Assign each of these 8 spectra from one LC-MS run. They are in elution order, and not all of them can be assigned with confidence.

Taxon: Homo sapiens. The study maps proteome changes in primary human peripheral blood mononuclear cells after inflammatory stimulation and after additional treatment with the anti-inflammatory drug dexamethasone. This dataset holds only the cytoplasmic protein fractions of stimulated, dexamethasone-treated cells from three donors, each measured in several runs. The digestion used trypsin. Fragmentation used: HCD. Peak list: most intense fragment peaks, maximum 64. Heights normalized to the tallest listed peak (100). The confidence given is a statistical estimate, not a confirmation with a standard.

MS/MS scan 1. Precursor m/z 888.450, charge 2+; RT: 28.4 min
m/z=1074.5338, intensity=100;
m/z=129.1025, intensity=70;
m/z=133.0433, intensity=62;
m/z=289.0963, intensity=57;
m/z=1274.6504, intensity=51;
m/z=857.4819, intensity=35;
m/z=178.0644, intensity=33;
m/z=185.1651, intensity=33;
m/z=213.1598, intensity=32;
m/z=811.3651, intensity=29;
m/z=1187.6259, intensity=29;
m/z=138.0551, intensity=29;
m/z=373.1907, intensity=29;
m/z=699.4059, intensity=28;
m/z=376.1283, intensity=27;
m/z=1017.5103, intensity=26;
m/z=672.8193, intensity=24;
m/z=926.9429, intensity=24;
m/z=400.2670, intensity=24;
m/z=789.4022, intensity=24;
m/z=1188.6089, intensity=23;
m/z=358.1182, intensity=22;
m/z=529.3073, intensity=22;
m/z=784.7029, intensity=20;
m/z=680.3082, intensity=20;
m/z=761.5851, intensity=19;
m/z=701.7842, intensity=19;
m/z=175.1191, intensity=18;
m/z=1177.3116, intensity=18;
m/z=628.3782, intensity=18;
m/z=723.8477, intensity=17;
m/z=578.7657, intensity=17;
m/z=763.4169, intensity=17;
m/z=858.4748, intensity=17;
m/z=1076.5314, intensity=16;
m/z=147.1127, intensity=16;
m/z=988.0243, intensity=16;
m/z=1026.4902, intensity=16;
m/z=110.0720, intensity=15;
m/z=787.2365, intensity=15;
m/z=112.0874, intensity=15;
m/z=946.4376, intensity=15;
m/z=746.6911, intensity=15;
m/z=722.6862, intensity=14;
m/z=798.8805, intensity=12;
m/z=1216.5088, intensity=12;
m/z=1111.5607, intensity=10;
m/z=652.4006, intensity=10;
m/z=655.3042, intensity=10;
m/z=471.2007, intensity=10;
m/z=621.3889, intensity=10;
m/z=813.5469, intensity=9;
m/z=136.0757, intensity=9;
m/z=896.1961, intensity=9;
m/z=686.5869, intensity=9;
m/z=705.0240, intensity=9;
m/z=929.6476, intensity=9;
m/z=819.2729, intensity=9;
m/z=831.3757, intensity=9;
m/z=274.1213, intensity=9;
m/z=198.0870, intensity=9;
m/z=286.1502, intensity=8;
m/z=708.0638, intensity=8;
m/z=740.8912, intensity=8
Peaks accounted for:
  147.11 y1
  400.27 y3
  529.31 y4
  628.38 y5
  699.41 y6
  857.48 y8
  1017.51 y9
  1074.53 y10
  1187.63 y11
  1274.65 y12
  213.16 b2
  373.19 b3
  129.10 y1-18
  185.17 a2
  358.12 internal C[Carbamidomethyl]QS-18
  376.13 internal C[Carbamidomethyl]QS
  112.09 Imm-R-17
  133.04 Imm-C(cam)
First choice: VLC[Carbamidomethyl]QSLGC[Carbamidomethyl]GTAVERPK as its M+1 isotope (prob. 0.90)
Elemental formula: C73H127N23O24S2
Calculated monoisotopic mass: 1773.8866 Da
Observed mass: 1774.885 Da (M+1 peak)

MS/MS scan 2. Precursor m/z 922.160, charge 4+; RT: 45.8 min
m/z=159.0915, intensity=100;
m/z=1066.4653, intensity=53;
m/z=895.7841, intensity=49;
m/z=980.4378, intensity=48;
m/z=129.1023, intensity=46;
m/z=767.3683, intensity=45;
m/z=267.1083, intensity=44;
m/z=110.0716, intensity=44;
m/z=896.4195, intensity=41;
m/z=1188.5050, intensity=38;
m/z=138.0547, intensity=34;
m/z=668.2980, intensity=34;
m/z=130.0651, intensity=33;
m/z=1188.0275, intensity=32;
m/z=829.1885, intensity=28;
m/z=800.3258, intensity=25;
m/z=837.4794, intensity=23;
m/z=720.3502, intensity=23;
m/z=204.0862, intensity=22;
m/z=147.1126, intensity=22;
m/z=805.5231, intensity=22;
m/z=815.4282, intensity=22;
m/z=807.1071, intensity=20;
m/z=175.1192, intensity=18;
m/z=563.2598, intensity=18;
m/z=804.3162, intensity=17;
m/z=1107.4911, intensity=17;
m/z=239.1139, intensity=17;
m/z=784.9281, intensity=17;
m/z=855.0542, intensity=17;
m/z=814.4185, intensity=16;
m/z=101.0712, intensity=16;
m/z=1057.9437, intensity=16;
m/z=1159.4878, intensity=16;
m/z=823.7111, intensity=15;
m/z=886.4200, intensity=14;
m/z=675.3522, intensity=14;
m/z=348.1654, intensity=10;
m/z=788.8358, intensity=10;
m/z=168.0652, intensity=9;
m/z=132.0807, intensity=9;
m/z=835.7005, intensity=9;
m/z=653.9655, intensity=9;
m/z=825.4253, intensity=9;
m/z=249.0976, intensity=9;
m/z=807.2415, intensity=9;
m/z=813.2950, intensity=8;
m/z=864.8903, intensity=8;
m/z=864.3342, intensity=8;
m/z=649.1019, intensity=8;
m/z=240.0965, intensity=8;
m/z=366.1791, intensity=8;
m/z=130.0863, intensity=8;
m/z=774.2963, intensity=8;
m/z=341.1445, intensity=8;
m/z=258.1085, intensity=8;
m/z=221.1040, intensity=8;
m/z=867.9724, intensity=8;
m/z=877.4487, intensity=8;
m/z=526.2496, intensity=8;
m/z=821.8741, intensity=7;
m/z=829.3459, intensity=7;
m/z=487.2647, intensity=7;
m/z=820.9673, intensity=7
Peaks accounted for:
  147.11 y1
  720.35 y8
  864.89 y17(2+)
  980.44 y20(2+)
  653.97 y20(3+)
  1066.47 y22(2+)
  1159.49 y23(2+)
  1188.03 y24(2+)
  1107.49 y33(3+)
  267.11 b2
  366.18 b3
  668.30 b7
  767.37 b8
  896.42 b9
  563.26 b11(2+)
  129.10 y1-18
  130.09 y1-17
  1057.94 y22-17(2+)
  249.10 b2-18
  348.17 b3-18
  239.11 a2
  240.10 internal EQ-18
  258.11 internal EQ
  101.07 Imm-Q
  110.07 Imm-H
  159.09 Imm-W
First choice: HEVGSSAVEQTWGWGDGSSHGSQAERQDSGAGETAK (prob. 0.90)
Elemental formula: C151H225N49O60
Calculated monoisotopic mass: 3684.6061 Da
Observed mass: 3684.611 Da

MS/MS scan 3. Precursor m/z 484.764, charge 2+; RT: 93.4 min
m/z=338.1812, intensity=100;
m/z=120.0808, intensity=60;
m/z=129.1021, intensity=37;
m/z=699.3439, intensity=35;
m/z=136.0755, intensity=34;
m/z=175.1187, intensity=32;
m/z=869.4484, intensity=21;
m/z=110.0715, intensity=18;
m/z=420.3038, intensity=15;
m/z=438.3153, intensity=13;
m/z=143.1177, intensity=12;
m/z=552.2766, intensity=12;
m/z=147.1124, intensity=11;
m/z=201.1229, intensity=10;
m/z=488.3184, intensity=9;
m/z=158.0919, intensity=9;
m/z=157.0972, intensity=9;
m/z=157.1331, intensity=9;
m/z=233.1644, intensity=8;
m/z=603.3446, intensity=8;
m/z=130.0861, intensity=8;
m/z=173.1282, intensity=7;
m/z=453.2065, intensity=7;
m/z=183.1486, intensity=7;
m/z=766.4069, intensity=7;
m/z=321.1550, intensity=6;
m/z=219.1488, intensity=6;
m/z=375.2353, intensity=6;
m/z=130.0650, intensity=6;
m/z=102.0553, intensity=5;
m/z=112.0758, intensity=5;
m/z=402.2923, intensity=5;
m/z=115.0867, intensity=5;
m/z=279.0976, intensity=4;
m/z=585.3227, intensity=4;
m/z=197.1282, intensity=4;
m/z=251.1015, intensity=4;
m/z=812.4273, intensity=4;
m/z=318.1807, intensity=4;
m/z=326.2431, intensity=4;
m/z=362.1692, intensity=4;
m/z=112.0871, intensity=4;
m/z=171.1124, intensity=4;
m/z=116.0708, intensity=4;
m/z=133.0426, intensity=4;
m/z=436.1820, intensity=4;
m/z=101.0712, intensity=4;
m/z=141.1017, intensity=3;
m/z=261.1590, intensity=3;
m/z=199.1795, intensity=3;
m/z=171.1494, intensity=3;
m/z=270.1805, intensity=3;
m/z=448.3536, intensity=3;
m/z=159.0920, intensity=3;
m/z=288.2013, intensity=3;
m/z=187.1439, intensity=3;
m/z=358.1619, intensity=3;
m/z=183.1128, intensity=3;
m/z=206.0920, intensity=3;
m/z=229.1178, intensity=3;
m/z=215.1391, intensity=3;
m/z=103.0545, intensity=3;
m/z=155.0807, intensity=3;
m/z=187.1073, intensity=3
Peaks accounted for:
  175.12 y1
  338.18 y2
  453.21 y3
  552.28 y4
  699.34 y5
  812.43 y6
  869.45 y7
  157.10 b2
  270.18 b3
  158.09 y1-17
  321.16 y2-17
  436.18 y3-17
  129.10 a2
  143.12 internal GI-28
  171.11 internal GI
  233.16 internal IF-28
  251.10 internal DY-28
  261.16 internal IF
  279.10 internal DY
  318.18 internal GIF
  362.17 internal FVD
  112.09 Imm-R-17
  120.08 Imm-F
  136.08 Imm-Y
First choice: VGIFVDYR (prob. 0.99)
Elemental formula: C46H69N11O12
Calculated monoisotopic mass: 967.5127 Da
Observed mass: 967.513 Da

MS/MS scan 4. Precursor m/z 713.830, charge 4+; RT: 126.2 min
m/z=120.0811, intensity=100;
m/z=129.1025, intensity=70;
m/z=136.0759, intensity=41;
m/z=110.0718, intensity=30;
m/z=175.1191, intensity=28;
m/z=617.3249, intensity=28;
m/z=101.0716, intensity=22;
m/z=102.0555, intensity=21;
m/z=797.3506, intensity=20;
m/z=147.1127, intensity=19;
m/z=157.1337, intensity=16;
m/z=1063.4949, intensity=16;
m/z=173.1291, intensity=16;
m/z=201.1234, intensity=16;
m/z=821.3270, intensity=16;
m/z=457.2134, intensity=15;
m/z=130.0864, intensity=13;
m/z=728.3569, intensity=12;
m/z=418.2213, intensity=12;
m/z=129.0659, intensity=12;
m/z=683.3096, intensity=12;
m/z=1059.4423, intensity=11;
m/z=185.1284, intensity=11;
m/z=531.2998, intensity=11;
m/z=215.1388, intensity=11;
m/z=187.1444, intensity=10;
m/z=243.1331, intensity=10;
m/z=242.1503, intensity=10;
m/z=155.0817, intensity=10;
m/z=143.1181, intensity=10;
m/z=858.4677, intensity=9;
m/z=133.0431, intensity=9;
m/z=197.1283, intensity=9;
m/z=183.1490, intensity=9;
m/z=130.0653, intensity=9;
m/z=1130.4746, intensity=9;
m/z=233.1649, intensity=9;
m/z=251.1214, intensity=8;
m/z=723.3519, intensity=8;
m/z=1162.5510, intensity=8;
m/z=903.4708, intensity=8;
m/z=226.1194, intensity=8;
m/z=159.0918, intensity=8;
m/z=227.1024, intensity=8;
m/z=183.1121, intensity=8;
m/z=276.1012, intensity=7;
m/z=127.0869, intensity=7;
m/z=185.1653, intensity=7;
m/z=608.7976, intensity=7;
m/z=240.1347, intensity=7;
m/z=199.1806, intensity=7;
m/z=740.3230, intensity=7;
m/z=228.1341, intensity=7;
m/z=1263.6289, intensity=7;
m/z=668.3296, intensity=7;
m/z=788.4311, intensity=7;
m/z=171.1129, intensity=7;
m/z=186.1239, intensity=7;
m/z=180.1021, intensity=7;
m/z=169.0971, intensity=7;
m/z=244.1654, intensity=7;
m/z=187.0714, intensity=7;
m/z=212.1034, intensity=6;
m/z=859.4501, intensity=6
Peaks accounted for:
  175.12 y1
  418.22 y3
  531.30 y4
  788.43 y6
  903.47 y7
  1063.49 y8
  1162.55 y9
  1263.63 y10
  457.21 b4
  683.31 b6
  740.32 b7
  797.35 b8
  1059.44 b10
  1130.47 b11
  723.35 y12-17(2+)
  101.07 Imm-Q
  102.06 Imm-E
  120.08 Imm-F
  133.04 Imm-C(cam)
  159.09 Imm-W
First choice: NRDAPEGGFDAIM[Oxidation]QATVC[Carbamidomethyl]DEKIGWR (prob. 0.99)
Elemental formula: C120H186N36O41S2
Calculated monoisotopic mass: 2851.3018 Da
Observed mass: 2851.291 Da

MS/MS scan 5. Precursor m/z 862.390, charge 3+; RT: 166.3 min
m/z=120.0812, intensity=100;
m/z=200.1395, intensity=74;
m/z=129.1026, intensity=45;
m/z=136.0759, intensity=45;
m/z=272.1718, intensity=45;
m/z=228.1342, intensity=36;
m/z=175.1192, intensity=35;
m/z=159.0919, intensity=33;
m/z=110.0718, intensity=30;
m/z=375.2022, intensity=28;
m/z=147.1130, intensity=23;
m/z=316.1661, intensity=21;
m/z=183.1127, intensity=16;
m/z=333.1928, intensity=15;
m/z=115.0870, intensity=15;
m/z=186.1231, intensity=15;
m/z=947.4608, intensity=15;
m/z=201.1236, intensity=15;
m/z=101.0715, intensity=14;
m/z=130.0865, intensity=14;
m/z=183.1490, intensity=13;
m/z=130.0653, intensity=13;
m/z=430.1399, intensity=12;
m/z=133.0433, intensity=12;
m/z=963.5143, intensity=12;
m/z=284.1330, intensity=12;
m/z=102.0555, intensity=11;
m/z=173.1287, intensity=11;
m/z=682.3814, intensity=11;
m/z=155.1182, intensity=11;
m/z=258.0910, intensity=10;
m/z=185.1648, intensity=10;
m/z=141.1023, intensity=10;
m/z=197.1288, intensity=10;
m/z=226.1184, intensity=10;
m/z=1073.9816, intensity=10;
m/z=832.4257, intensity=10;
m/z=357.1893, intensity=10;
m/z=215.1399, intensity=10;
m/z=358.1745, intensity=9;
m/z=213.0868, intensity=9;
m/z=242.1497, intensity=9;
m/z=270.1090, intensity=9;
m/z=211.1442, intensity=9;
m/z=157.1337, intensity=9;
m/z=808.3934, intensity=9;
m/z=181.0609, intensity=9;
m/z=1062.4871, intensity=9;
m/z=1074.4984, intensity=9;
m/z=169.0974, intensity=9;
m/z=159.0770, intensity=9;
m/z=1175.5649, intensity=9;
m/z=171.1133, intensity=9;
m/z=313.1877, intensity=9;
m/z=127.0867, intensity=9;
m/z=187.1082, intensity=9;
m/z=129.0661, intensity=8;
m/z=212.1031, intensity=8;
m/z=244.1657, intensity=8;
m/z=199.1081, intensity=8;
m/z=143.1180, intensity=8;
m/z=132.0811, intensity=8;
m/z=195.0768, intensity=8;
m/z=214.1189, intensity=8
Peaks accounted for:
  147.11 y1
  333.19 y2
  832.43 y6
  947.46 y7
  1062.49 y8
  1175.56 y9
  228.13 b2
  375.20 b3
  129.10 y1-18
  130.09 y1-17
  316.17 y2-17
  357.19 b3-18
  358.17 b3-17
  200.14 a2
  430.14 internal PC[Carbamidomethyl]GD
  102.06 Imm-E
  120.08 Imm-F
  133.04 Imm-C(cam)
  159.09 Imm-W
First choice: NLFPC[Carbamidomethyl]GDSM[Oxidation]VC[Carbamidomethyl]IIDDREDVWK (prob. 0.90)
Elemental formula: C110H169N29O37S3
Calculated monoisotopic mass: 2584.1396 Da
Observed mass: 2584.148 Da

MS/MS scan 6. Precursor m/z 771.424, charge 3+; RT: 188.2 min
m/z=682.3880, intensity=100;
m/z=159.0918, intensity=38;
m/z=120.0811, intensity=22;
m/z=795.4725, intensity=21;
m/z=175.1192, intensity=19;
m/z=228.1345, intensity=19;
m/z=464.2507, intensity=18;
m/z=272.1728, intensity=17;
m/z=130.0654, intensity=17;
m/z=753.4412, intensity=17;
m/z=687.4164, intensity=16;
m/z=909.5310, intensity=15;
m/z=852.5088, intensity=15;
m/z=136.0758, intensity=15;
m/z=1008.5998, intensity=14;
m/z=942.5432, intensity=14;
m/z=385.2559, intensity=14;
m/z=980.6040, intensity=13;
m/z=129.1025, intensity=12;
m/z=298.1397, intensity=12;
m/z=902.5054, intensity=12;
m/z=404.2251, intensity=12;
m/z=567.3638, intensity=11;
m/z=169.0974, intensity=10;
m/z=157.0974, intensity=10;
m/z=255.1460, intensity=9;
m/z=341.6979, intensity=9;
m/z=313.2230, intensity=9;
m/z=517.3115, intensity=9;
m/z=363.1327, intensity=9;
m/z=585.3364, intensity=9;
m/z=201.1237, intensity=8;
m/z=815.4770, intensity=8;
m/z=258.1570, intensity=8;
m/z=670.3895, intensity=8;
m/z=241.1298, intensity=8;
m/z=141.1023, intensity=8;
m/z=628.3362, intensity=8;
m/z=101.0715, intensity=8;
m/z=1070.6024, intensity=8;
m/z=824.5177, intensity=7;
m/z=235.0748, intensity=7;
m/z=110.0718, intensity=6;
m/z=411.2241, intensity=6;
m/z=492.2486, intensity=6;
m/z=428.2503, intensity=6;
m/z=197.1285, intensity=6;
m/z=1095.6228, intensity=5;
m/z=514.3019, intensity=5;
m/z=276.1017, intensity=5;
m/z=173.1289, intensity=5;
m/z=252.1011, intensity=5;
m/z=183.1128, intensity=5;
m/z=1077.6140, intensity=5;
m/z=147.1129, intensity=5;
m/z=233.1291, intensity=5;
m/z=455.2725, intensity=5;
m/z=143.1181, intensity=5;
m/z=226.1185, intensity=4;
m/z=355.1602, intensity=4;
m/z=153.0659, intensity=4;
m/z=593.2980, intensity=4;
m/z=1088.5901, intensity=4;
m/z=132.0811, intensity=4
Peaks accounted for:
  175.12 y1
  272.17 y2
  385.26 y3
  514.30 y4
  585.34 y5
  682.39 y6
  341.70 y6(2+)
  795.47 y7
  942.54 y8
  1070.60 y9
  258.16 b2
  567.36 b5
  753.44 b6
  852.51 b7
  909.53 b8
  455.27 b8(2+)
  1008.60 b9
  1095.62 b10
  255.15 y2-17
  241.13 b2-17
  1077.61 b10-18
  824.52 a7
  980.60 a9
  129.10 internal VG-28
  141.10 internal PA-28
  157.10 internal VG
  169.10 internal PA
  197.13 internal PV
  235.07 internal SM[Oxidation]
  276.10 internal M[Oxidation]Q
  298.14 internal PAE
  363.13 internal SM[Oxidation]Q
  411.22 internal IPAE
  101.07 Imm-Q
  120.08 Imm-F
  159.09 Imm-W
First choice: TRPVLWVGVSM[Oxidation]QFIPAEIPR (prob. 0.99)
Elemental formula: C107H170N28O27S
Calculated monoisotopic mass: 2311.2511 Da
Observed mass: 2311.250 Da

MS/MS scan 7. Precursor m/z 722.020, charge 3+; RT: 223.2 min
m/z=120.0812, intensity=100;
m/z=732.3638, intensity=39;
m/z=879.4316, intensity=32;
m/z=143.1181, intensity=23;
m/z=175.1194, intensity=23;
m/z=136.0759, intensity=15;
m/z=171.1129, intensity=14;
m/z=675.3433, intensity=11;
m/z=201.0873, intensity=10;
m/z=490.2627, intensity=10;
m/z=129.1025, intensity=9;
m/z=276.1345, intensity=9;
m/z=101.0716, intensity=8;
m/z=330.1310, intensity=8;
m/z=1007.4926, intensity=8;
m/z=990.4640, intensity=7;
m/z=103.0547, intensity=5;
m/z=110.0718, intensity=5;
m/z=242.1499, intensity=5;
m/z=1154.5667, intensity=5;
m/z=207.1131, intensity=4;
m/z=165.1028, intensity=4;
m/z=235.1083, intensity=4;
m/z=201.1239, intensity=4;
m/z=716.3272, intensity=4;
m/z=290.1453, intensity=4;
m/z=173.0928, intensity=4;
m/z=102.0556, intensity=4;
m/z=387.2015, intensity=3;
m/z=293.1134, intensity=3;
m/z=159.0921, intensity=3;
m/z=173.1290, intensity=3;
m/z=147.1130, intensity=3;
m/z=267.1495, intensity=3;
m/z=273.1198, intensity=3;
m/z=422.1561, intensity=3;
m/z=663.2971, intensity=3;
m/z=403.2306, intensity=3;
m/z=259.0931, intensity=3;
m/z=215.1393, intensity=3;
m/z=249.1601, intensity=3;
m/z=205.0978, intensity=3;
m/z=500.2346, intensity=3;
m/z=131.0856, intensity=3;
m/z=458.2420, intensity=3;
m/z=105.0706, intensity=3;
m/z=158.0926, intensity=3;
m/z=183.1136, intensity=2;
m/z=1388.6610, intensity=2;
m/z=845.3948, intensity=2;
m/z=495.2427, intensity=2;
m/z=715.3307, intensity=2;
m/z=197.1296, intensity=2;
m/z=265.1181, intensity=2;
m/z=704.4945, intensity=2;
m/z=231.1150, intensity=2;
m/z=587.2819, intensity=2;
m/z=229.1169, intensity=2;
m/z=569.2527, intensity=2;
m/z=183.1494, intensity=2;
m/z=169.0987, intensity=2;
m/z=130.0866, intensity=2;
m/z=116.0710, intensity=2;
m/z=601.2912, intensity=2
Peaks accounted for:
  175.12 y1
  290.15 y2
  403.23 y3
  490.26 y4
  675.34 y6
  732.36 y7
  879.43 y8
  1007.49 y9
  1154.57 y10
  1388.66 y12
  171.11 b2
  242.15 b3
  500.23 b5
  663.30 b6
  158.09 y1-17
  273.12 y2-17
  601.29 y5-17
  715.33 y7-17
  990.46 y9-17
  495.24 y9-18(2+)
  143.12 a2
  173.09 internal AE-28
  173.13 internal LS-28
  183.11 internal LS-18
  201.09 internal AE
  201.12 internal LS
  205.10 internal FG
  207.11 internal SF-28
  229.12 internal LD
  235.11 internal SF
  259.09 internal EE
  265.12 internal EY-28
  276.13 internal FQ
  293.11 internal EY
  330.13 internal AEE
  422.16 internal EEY
  101.07 Imm-Q
  102.06 Imm-E
  120.08 Imm-F
  136.08 Imm-Y
First choice: AVAEEYLSFFQFGGQSLDR (prob. 0.99)
Elemental formula: C99H142N24O31
Calculated monoisotopic mass: 2163.0273 Da
Observed mass: 2163.038 Da

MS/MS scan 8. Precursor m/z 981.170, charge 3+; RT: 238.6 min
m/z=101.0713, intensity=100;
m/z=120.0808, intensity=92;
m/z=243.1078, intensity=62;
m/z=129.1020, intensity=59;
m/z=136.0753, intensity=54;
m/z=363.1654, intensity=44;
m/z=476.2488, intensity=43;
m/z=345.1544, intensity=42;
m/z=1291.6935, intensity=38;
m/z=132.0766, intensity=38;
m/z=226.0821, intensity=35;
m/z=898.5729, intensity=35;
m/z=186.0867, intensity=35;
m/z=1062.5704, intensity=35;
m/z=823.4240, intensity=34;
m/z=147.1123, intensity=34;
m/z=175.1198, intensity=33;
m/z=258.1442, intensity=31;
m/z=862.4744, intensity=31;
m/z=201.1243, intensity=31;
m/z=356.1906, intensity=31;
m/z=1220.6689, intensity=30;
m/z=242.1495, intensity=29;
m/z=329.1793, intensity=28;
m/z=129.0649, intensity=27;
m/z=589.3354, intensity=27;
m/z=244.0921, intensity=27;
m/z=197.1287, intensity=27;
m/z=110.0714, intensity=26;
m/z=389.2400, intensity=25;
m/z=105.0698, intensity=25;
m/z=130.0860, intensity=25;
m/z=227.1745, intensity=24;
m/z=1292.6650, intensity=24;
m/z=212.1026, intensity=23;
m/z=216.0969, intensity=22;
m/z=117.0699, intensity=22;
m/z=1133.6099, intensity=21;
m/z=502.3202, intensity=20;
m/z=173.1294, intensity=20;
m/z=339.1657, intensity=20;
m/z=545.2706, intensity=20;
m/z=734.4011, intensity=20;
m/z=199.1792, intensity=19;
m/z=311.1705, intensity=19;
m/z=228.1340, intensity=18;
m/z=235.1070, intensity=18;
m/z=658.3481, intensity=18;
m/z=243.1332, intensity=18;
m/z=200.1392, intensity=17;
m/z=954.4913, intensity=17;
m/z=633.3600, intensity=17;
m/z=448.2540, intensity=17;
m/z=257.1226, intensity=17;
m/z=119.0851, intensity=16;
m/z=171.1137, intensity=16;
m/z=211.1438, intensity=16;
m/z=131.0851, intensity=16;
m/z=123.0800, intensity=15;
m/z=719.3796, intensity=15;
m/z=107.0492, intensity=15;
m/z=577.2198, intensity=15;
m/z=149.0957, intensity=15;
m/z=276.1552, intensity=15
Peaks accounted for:
  147.11 y1
  276.16 y2
  389.24 y3
  502.32 y4
  633.36 y5
  734.40 y6
  862.47 y7
  1062.57 y9
  1133.61 y10
  1220.67 y11
  1291.69 y12
  235.11 b2
  363.17 b3
  476.25 b4
  589.34 b5
  129.10 y1-18
  130.09 y1-17
  258.14 y2-18
  345.15 b3-18
  658.35 b6-18
  448.25 a4
  257.12 internal QAG
  311.17 internal SQI-18
  329.18 internal SQI
  356.19 internal AGQV
  101.07 Imm-Q
  120.08 Imm-F
First choice: FSQILSLDFDQAGQVASASIQTMLLEK as its M+1 isotope (prob. 0.45); alternatively FSQILSLDFDQ[Deamidated]AGQVASASIQTMLLEK (prob. 0.20); alternatively FSQILSLDFDQAGQ[Deamidated]VASASIQTMLLEK (prob. 0.20)
Observed mass: 2940.488 Da (M+1 peak)